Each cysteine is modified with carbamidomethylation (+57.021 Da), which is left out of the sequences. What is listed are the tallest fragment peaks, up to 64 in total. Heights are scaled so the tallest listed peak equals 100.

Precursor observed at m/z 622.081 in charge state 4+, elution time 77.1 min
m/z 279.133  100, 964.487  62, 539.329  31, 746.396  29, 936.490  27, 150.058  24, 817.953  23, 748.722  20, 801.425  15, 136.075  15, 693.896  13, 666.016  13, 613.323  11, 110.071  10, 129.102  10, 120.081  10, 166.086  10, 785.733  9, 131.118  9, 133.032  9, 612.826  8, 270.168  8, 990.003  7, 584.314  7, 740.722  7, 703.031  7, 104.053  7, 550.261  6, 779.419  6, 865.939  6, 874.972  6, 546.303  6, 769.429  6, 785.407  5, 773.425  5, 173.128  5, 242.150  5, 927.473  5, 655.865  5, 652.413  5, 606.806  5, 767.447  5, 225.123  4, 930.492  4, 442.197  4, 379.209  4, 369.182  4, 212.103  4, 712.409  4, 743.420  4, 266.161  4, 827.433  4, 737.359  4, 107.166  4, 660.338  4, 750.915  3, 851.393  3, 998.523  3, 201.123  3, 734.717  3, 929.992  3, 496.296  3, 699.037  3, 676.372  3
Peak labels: 104.05: M immonium | 110.07: H immonium | 150.06: y1 | 225.12: b2-NH3 | 242.15: b2 | 369.18: b6^2+ | 379.21: b3 | 655.87: y11^2+ | 660.34: y17^3+ | 703.03: y18^3+ | 712.41: y12^2+ | 737.36: b6 | 746.40: b19^3+ | 748.72: y19^3+ | 769.43: y13^2+ | 779.42: b20^3+ | 817.95: y14^2+ | 851.39: b7 | 874.97: y15^2+ | 990.00: y17^2+
Peptide: LQHKDDNPNLPRLVRPEVDVM
Posterior probability: 99%
PTMs: none | Formula: C107H177N33O33S | Theoretical neutral mass: 2484.2907 Da | Matched intensity: 27% | Cleavages seen: 10 of 20 | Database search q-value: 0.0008 | Taxon: Homo sapiens | Measured neutral mass: 2484.295 Da | Cleavage: one end was not made by the enzyme

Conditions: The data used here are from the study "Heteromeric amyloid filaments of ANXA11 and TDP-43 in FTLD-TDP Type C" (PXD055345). Organism: Homo sapiens. Sarkosyl-insoluble filaments, HFIP disassembly, urea, reduction/alkylation, chymotrypsin digestion, STAGE-tip fractionation (5-60% MeCN), nanoLC C18, Q Exactive Plus, DDA top15. Experimental condition: material: prefrontal cortex, sarkosyl-insoluble filament extract; clinical group: FTLD-TDP type C; extract: sarkosyl-insoluble, chymotrypsin digest; fraction: 4. Proteolysis: chymotrypsin. Instrument: Q Exactive Plus; fragmentation: HCD.